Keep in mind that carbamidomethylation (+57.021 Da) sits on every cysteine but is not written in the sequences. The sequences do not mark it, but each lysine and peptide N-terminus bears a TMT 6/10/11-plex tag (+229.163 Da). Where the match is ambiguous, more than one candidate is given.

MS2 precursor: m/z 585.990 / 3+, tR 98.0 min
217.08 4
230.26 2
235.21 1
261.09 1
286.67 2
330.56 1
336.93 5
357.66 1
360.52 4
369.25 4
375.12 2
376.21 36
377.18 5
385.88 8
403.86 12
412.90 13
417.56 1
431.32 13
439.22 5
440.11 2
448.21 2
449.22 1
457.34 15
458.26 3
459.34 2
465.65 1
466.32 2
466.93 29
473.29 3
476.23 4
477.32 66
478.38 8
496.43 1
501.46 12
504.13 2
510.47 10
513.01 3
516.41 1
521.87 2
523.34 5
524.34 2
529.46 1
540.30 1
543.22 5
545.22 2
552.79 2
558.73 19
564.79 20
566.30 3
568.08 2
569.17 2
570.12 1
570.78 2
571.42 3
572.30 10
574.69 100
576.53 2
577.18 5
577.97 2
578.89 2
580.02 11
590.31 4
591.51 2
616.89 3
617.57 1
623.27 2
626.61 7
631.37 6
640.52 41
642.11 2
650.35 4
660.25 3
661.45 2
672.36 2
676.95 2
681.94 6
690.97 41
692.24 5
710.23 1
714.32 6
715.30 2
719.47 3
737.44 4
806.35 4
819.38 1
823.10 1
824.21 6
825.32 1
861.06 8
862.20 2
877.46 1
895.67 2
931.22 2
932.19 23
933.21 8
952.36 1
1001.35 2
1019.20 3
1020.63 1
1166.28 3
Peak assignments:
* 376.21 = y1+ +K
* 477.32 = y2+ +T
* 590.31 = y3+ +L
* 737.44 = y4+ +M(ox)
* 412.90 = y5++ +S
* 650.35 = y9++
* 457.34 = b2+ +QV
* 714.32 = b4+ +PC
* 431.32 = b5++ +F
* 932.19 = b6+ +A
* 466.93 = b6++
* 510.47 = b7++ +S
* 640.52 = b9++ +M(ox)L
* 690.97 = b10++ +T
* 572.30 = y3-H2O+
* 719.47 = y4-H2O+
* 403.86 = y5-H2O++
* 501.46 = b7-H2O++
* 574.69 = b8-H2O++
* 580.02 = precursor-H2O+++
* 377.18 = y1+ isotope
* 458.26 = b2+ isotope
* 478.38 = y2+ isotope
* 591.51 = y3+ isotope
* 715.30 = b4+ isotope
* 933.21 = b6+ isotope
Sequence: QVPCFASM(ox)LTK (0.99)
PTMs: oxidation on M8
Calculated monoisotopic mass: 1754.9465 Da
Cleavages seen: 8 of 10
Protein: Caspase-6 (CASP6, P55212)
Residues: 274-284
Taxon: Homo sapiens
Observed mass: 1754.948 Da
Order not shown by the fragments: Q1-V2, P3-C4

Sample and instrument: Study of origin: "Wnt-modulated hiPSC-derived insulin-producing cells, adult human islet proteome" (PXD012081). Species sampled: Homo sapiens. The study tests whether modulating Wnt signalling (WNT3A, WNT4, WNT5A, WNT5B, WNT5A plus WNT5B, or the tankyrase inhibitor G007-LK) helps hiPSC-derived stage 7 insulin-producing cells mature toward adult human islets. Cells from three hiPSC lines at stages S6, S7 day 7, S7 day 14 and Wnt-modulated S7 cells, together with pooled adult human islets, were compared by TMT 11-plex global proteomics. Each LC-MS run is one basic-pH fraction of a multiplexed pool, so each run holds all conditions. Conditions of this sample: run type: fraction series; material: hiPSC-derived pancreatic endocrine cells and adult pancreatic islets (mixed in TMT pool); extract: basic pH reversed-phase peptide fraction. Digestion: trypsin. How were the spectra acquired? On Orbitrap Fusion, using CID. Fragment tolerance: 0.5 m/z.